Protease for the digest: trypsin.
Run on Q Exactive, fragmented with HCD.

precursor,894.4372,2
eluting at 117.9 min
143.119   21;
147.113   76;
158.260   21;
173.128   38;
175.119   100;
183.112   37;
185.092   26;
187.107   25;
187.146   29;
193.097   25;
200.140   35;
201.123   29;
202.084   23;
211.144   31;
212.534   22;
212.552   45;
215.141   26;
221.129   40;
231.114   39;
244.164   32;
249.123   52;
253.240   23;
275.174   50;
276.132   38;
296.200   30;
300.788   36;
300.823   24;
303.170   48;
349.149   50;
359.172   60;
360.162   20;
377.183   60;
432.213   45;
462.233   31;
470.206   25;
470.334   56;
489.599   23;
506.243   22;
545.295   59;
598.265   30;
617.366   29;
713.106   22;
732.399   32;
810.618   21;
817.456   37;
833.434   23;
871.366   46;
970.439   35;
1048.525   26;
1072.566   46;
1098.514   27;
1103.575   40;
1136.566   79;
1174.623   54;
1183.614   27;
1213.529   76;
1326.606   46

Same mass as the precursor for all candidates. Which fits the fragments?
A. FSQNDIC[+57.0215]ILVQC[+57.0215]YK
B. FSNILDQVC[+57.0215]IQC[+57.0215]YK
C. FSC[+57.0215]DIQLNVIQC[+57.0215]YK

B

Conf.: 90%
What each peak is: {"147.113": "y1", "349.149": "b3", "462.233": "b4", "470.206": "y3", "598.265": "y4", "871.366": "y6", "970.439": "y7", "1098.514": "y8", "1213.529": "y9", "1326.606": "y10"}